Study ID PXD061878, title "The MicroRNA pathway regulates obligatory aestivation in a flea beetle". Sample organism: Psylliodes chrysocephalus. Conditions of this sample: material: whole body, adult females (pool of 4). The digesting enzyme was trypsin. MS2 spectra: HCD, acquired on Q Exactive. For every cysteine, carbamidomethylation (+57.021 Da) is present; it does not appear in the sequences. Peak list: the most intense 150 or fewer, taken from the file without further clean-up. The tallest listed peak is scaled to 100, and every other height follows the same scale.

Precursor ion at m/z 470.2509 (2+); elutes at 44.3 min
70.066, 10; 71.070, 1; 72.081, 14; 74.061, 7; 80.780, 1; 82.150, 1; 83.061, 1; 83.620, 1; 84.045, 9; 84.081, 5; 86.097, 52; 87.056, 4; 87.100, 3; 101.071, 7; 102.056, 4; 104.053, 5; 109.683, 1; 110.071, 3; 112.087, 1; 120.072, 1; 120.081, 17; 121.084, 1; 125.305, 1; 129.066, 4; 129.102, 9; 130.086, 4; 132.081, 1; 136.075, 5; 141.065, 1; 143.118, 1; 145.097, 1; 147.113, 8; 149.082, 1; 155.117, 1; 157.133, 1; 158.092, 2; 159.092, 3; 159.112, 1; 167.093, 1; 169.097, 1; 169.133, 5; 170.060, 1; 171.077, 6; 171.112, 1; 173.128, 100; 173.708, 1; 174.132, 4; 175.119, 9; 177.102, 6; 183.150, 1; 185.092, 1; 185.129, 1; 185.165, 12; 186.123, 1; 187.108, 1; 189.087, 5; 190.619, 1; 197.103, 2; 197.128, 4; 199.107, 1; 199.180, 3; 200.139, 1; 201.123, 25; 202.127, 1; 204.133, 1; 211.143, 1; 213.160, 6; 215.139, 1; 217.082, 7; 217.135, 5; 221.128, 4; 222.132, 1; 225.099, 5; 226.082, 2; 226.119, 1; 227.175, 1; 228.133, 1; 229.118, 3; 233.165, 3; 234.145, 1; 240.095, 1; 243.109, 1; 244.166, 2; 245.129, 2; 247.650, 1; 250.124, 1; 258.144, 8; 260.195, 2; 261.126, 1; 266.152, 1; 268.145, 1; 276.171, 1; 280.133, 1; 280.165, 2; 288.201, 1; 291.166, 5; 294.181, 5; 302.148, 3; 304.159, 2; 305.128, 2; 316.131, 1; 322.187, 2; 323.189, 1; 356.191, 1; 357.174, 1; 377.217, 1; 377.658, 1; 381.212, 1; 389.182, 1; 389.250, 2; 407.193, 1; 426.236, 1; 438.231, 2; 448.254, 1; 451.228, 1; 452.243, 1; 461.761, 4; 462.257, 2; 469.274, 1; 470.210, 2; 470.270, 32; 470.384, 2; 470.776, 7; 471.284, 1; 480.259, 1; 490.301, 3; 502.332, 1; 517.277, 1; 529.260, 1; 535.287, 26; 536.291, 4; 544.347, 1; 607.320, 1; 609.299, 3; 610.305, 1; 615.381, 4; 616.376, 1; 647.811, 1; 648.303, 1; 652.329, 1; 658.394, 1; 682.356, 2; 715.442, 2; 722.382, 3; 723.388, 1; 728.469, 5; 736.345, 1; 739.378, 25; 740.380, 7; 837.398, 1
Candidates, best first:
- SLGFPFGSK (99%)
Mods: none
Molecular formula: C45H66N10O12
Share of listed intensity explained: 53%
Backbone bonds with an ion: 7 of 8
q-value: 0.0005
Protein match: Moesin/ezrin/radixin homolog 1 (PSYICH_LOCUS12471, A0A9P0D1A4)
Annotation:
mz,ion
70.066,Imm-P
71.070,Imm-P M+1
84.081,Imm-K-NH3
86.097,Imm-L/I
87.100,Imm-L/I M+1
120.081,Imm-F
121.084,Imm-F M+1
129.102,y1-H2O+
130.086,y1-NH3+
143.118,internal-LG-CO
147.113,y1+
171.112,internal-LG
173.128,a2+
174.132,a2+ M+1
201.123,b2+
202.127,b2+ M+1
217.135,internal-FP-CO
234.145,y2+
245.129,internal-FP
258.144,b3+
268.145,y5++
291.166,y3+
302.148,internal-GFP
389.182,internal-PFGS
438.231,y4+
517.277,y5-H2O+
535.287,y5+
536.291,y5+ M+1
682.356,y6+
739.378,y7+
740.380,y7+ M+1
Probably co-isolated: PVPSLQQPAPVFK, charge 3, m/z 469.94; its peaks: b2+ 197.128, b3+ 294.181, b4+ 381.212, y4+ 490.301, y6+ 658.394